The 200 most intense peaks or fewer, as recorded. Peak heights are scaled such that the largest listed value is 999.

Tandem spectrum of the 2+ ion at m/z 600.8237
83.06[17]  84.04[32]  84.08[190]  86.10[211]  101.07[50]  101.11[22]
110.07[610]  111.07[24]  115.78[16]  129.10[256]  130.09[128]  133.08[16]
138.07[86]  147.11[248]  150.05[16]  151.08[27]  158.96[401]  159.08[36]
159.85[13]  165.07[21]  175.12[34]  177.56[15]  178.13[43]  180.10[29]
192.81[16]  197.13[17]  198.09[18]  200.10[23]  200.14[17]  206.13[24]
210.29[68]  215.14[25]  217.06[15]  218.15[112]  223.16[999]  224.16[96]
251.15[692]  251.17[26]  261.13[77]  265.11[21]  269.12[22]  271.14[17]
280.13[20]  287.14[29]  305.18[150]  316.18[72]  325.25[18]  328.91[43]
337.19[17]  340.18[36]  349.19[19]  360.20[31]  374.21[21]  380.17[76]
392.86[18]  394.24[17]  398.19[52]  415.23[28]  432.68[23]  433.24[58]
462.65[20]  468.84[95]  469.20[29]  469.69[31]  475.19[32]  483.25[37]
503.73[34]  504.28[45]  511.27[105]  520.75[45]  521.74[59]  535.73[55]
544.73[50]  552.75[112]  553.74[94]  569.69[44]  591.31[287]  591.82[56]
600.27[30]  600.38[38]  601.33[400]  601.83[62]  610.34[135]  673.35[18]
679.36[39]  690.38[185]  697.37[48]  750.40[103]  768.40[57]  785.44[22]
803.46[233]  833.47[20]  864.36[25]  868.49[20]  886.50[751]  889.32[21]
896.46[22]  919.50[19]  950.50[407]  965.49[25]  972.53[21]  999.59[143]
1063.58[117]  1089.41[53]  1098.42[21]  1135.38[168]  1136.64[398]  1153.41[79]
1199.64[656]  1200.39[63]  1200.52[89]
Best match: HIM(ox)IVSAQSAK - 99%
Formula: C51H89N15O16S
Matched intensity: 63%
Cleavages seen: 10 of 10
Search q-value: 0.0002
Protein match: Putative SAM-dependent methyltransferase (NVIE_019750, A0A060HRS8)
Position in protein: 490-500
Measured neutral mass: 1199.633 Da
Order taken from the database: none
Fragment ions: 84.04 immonium Q-NH3, 84.08 immonium K-NH3, 86.10 immonium L/I, 101.07 immonium Q, 101.11 immonium K, 110.07 immonium H, 111.07 immonium H iso1, 129.10 y1-H2O, 130.09 y1-NH3, 147.11 y1, 159.08 int SA, 200.10 int AQ, 200.14 y2-H2O, 218.15 y2, 223.16 a2, 224.16 a2 iso1, 251.15 b2, 261.13 int IM(ox), 269.12 int SAQ-H2O, 287.14 int SAQ, 305.18 y3, 340.18 b6-H2O++, 349.19 b6++, 360.20 int M(ox)IV, 374.21 int IM(ox)I, 380.17 b3-H2O, 398.19 b3, 415.23 y4-H2O, 433.24 y4, 483.25 b9-H2O++, 504.28 y5, 511.27 b4, 591.31 y6, 610.34 b5, 673.35 y7-NH3, 679.36 b6-H2O, 690.38 y7, 697.37 b6, 750.40 b7-H2O, 768.40 b7, 803.46 y8, 886.50 y9-CH4SO, 896.46 b8, 919.50 b9-CH4SO, 950.50 y9, 965.49 b9-H2O, 999.59 y10-CH4SO, 1063.58 y10

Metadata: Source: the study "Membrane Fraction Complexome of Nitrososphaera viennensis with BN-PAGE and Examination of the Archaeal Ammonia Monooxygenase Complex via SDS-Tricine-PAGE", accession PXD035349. The specimen is from Nitrososphaera viennensis EN76. Recorded for this sample: strain: EN76; material: membrane fraction; medium: freshwater medium with ammonium chloride and pyruvate; setting: continuous bioreactor culture; extract: n-dodecyl-beta-D-maltoside solubilised membrane proteins, gel bands. Proteins were proteolysed with trypsin. Data acquired on Q Exactive HF. The software merged each recognised isotope cluster into one peak at charge 1.